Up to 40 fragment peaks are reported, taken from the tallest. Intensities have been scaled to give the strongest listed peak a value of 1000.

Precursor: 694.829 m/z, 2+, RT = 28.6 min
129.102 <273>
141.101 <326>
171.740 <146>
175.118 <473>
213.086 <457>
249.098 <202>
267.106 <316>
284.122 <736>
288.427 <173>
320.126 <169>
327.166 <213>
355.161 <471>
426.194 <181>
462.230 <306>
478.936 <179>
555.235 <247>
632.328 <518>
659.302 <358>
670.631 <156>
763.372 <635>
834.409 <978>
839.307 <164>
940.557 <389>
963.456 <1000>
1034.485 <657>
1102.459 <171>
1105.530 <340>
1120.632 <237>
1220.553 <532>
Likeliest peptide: APDAAEAMGITADR (99%)
PTMs: none | Chemical formula: C56H93N17O22S | Calculated mass: 1387.6402 Da | Intensity explained: 77% | Bonds covered: 10 of 13 | Measured neutral mass: 1387.643 Da | Residues whose order the peaks leave open: G9-I10, T11-D13
Peaks accounted for: a2 (141.101), y1 (175.118), PD internal (213.086), b3 (284.122), a4 (327.166), b4 (355.161), b5 (426.194), y4 (462.230), b6 (555.235), y6 (632.328), y13++ (659.302), y7 (763.372), y8 (834.409), y9 (963.456), y10 (1034.485), y11 (1105.530), y12 (1220.553)

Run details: Proteins were proteolysed with trypsin. Run on Orbitrap Exploris 480, fragmented with HCD.